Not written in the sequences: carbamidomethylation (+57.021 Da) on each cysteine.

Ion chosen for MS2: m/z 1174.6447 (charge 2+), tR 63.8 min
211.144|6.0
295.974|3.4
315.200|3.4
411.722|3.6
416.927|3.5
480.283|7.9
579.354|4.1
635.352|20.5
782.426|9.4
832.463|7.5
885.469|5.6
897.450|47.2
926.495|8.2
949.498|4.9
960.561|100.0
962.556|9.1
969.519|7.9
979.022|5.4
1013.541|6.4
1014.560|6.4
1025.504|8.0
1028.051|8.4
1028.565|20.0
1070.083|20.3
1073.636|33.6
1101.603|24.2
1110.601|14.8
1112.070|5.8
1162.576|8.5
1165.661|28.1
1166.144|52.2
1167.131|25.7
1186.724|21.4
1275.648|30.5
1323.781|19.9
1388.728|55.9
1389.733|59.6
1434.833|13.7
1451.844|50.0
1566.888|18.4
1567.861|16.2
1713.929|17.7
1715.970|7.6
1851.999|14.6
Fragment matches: 480.283 = y4, 579.354 = y5 +V, 960.561 = y8 +PQR, 1073.636 = y9 +L, 1186.724 = y10 +L, 1323.781 = y11 +H, 1451.844 = y12 +Q, 1566.888 = y13 +D, 1713.929 = y14 +F, 969.519 = y16²⁺ +SH, 211.144 = b2 +PL, 635.352 = b6, 782.426 = b7 +F, 897.450 = b8 +D, 1025.504 = b9 +Q, 1162.576 = b10 +H, 1275.648 = b11 +L, 1388.728 = b12 +L, 885.469 = b15²⁺ +PQR, 1028.051 = b18²⁺ +VSV, 1101.603 = b19²⁺ +F, 1434.833 = y12-NH3, 1851.999 = b16-NH3, 926.495 = b16-NH3²⁺, 1165.661 = precursor-H2O²⁺, 1166.144 = precursor-NH3²⁺, 1389.733 = b12 isotope
Proposed peptides: {"PLLSSHFDQHLLPQRVSVFK": "confident"}
Molecular formula: C109H170N30O28
Theoretical neutral mass: 2347.2801 Da
Precursor error: -2.2 ppm
From protein: Zinc finger protein 687 (ZNF687, Q8N1G0)
Species: Homo sapiens
Precursor neutral mass: 2347.275 Da
Residues whose order the peaks leave open: P1-L2, L3-S4, S5-H6, P13-R15, S17-V18

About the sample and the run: The sample was prepared from Homo sapiens. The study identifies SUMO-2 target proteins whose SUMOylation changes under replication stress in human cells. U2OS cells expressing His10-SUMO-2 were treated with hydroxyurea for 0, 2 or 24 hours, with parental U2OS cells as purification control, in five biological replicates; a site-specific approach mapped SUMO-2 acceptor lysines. Enzyme: trypsin. The fragments were produced by HCD.